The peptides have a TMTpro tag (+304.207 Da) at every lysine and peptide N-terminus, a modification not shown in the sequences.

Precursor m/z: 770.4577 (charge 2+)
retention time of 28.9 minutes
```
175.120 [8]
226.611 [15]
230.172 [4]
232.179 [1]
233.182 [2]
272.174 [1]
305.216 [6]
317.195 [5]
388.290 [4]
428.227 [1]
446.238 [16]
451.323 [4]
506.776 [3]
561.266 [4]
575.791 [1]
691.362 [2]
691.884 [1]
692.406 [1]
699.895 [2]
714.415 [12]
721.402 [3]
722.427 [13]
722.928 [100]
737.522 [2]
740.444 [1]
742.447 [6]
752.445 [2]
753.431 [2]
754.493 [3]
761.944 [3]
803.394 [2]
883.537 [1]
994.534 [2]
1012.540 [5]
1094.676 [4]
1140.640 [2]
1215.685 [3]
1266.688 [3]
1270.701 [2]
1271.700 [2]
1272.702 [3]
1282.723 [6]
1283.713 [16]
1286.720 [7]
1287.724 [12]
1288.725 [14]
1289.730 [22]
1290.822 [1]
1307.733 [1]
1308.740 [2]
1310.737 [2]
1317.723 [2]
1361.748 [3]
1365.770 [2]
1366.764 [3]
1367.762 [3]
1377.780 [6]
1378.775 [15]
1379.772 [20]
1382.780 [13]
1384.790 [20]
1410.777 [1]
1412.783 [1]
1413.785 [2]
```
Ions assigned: y1 +R = 175.120, y3 +AA = 317.195, y4 +E = 446.238, y5 +D = 561.266, y7 +LE = 803.394, b1 +K = 737.522, b4 +LED = 1094.676, y4-18 = 428.227, precursor-17^2 = 761.944, cleaved tag = 305.216
Putative peptide: KLEDEAAR [probable, 90%]
Molecular formula: C54[13C]14H116N14[15N]4O21 | Error: +6.2 ppm | Explained intensity: 12% | Cleavages seen: 5 of 7 | Order not fixed by the main ion series: L2-E3

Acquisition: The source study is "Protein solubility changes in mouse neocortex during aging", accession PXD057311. The sample derives from Mus musculus. The sample: run type: fraction series; material: neocortex; fraction: basic pH fraction 64. Enzyme used for proteolysis: trypsin. For these measurements the instrument was Orbitrap Exploris 480 and fragmentation was done by HCD.